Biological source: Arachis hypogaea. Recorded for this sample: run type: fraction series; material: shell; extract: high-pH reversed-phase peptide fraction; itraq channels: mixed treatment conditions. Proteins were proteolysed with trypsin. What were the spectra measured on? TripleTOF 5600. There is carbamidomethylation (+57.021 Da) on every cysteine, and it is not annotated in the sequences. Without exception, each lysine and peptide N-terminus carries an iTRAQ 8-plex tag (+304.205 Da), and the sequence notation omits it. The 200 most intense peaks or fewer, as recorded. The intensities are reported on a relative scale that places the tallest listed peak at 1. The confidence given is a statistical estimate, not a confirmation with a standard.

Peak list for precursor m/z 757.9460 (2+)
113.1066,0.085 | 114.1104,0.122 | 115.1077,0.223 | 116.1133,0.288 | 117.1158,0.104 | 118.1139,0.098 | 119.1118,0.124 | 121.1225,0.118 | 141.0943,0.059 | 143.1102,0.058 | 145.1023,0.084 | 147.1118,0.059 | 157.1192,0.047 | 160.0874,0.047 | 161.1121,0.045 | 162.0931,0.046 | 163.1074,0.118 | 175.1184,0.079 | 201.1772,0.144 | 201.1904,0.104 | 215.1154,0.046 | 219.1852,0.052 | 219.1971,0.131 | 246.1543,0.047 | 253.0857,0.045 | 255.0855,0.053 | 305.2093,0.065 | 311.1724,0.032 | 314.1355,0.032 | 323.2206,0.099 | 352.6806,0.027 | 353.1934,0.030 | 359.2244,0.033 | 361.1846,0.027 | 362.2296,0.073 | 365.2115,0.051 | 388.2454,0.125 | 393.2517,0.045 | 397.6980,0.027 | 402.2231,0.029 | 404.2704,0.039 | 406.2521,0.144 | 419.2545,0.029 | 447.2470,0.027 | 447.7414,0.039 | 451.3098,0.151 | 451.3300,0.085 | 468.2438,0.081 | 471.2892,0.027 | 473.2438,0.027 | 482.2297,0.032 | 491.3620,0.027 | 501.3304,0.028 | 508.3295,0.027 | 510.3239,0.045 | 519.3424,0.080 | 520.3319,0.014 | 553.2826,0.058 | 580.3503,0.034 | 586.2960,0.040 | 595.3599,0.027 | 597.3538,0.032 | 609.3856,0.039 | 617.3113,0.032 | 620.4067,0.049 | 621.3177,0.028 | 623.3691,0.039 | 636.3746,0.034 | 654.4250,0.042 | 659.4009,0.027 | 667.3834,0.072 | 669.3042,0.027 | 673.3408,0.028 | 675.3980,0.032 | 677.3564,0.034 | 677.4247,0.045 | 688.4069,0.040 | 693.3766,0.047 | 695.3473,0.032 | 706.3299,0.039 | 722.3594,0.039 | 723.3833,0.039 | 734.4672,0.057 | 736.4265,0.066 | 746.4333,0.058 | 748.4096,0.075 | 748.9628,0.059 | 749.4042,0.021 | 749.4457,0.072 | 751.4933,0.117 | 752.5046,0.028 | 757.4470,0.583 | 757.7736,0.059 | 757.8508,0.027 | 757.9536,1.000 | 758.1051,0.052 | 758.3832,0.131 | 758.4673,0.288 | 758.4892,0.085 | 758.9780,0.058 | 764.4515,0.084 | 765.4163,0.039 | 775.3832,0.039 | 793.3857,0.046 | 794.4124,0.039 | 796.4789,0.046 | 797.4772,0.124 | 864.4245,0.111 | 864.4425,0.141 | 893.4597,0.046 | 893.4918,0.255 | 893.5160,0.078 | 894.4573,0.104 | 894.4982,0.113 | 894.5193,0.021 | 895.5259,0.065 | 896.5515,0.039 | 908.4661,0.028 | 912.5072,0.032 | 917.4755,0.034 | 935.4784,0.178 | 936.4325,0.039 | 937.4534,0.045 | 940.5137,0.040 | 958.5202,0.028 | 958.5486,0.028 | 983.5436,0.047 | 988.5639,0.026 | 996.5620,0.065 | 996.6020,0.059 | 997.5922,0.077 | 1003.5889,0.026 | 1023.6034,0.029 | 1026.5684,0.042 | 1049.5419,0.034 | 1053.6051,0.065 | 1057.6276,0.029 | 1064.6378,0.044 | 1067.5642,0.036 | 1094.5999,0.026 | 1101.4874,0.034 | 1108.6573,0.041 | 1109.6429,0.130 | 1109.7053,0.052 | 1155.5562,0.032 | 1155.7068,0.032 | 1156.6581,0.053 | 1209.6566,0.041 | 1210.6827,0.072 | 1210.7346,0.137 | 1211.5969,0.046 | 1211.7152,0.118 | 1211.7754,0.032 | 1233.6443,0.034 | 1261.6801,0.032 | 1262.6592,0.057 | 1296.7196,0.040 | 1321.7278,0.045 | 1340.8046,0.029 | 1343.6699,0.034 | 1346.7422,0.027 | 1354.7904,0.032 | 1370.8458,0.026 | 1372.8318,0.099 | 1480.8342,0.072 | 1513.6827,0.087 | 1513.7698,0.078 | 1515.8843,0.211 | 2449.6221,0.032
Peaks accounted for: 175.1184 (y1 +R); 246.1543 (y2 +A); 654.4250 (y6); 751.4933 (y7 +P); 895.5259 (y9 +GS); 996.6020 (y10 +T); 1109.6429 (y11 +L); 406.2521 (b1 +T); 519.3424 (b2 +L); 677.4247 (b4 +TG); 764.4515 (b5 +S); 958.5486 (b7 +PP); 1057.6276 (b8 +V); 1340.8046 (b11 +VIA); 734.4672 (y7-NH3); 501.3304 (b2-H2O); 659.4009 (b4-H2O); 746.4333 (b5-H2O); 748.9628 (parent-H2O++); 749.4457 (parent-NH3++); 305.2093 (whole tag); 113.1066 (reporter ion); 114.1104 (reporter ion); 115.1077 (reporter ion); 116.1133 (reporter ion); 117.1158 (reporter ion); 118.1139 (reporter ion); 119.1118 (reporter ion); 121.1225 (reporter ion)
Candidate: TLTGSPPVVIAR
Certainty: 90%
Chemical formula: C61[13C]7H119N18[15N]O19 | Calculated mass: 1513.9135 Da | Bond coverage: 10 of 11 | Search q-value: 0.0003 | Measured neutral mass: 1513.877 Da | Order taken from the database: V9-I10